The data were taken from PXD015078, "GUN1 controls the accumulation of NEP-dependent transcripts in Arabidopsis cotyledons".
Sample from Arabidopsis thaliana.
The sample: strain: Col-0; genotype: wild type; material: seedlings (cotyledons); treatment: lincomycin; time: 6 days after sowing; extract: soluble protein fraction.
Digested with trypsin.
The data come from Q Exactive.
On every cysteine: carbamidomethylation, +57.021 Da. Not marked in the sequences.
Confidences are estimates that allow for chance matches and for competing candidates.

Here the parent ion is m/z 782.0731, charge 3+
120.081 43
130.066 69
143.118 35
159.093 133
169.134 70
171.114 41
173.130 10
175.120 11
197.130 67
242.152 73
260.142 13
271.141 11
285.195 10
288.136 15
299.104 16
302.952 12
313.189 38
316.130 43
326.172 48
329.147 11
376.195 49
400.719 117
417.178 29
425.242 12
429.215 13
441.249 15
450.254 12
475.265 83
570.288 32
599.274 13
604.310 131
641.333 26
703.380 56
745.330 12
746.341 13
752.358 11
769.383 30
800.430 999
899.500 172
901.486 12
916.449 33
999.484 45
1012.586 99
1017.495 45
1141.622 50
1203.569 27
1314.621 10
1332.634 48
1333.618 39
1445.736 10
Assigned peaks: y1 +R at 175.120, y4 +SGG at 376.195, y5 +V at 475.265, y6 +E at 604.310, y7 +V at 703.380, y8 +P at 800.430, y8²⁺ at 400.719, y9 +V at 899.500, y9²⁺ at 450.254, y10 +I at 1012.586, y11 +E at 1141.622, b2 +GI at 171.114, b3 +A at 242.152, b4 +A at 313.189, b5 +Q at 441.249, b6 +E at 570.288, b7 +A at 641.333, b9 +GA at 769.383, b10 +F at 916.449, b11 +T at 1017.495, b12 +W at 1203.569, b13 +E at 1332.634, b14 +I at 1445.736, b9-NH3 at 752.358, b11-H2O at 999.484, b13-H2O at 1314.621, a2 at 143.118, a4 at 285.195, int VP-CO at 169.134, int VP at 197.130, int TW-CO at 260.142, int AAQ at 271.141, int TW at 288.136, int WE at 316.130, int PVE at 326.172, int AQE at 329.147, int TWE at 417.178, int VPVE at 425.242, int WEI at 429.215, imm(F) at 120.081, imm(W) at 159.093
Shortlist:
* GIAAQEAGAFTWEIVPVEVSGGR (0.99)
Modifications: none
Chemical formula: C105H162N28O33
Matched intensity: 93%
Stretches of unproven order: G1-I2, G8-A9, S20-G22